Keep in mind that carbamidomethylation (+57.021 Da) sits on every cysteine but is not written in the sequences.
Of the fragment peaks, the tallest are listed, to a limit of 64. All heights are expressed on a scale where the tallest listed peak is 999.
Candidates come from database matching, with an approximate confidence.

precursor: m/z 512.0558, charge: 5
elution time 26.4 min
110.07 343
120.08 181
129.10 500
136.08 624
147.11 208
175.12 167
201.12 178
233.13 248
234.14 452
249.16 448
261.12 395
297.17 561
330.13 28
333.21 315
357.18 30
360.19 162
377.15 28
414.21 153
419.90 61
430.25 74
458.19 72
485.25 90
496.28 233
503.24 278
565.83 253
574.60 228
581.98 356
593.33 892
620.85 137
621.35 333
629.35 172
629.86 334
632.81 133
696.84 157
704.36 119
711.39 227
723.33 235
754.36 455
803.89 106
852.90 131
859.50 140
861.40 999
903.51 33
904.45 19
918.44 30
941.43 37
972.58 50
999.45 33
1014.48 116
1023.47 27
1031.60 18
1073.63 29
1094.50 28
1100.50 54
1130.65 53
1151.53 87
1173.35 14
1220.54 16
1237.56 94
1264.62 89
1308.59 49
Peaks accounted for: 147.11 y1 | 234.14 y2 | 333.21 y3 | 496.28 y4 | 593.33 y5 | 297.17 y5++ | 414.21 b3 | 485.25 b4 | 1014.48 b8 | 1151.53 b9 | 1264.62 b10 | 632.81 b10++ | 696.84 b11++ | 754.36 b12++ | 503.24 b12+++ | 803.89 b13++ | 861.40 b14++ | 574.60 b14+++ | 129.10 y1-H2O | 704.36 y6-H2O | 852.90 b14-NH3++ | 249.16 a2 | 233.13 int(PY-CO) | 261.12 int(PY) | 330.13 int(DVD) | 357.18 int(LQD) | 360.19 int(PYV) | 458.19 int(QDVD) | 110.07 imm. H | 136.08 imm. Y
Interpretation: LYHAHTYQHLQDVDIEPYVSK
Confidence: 99%
Modifications: none
Calculated monoisotopic mass: 2555.2445 Da
Precursor error: -0.7 ppm
Source protein: C-Jun-amino-terminal kinase-interacting protein 4 (SPAG9, O60271)
Protein positions: 1114-1134
Protein's organism: Homo sapiens
Observed mass: 2555.243 Da

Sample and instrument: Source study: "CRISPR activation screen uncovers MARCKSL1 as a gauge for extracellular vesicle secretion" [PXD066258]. The sample under study is from Homo sapiens. Digestion was done with trypsin. Fragmentation mode: HCD.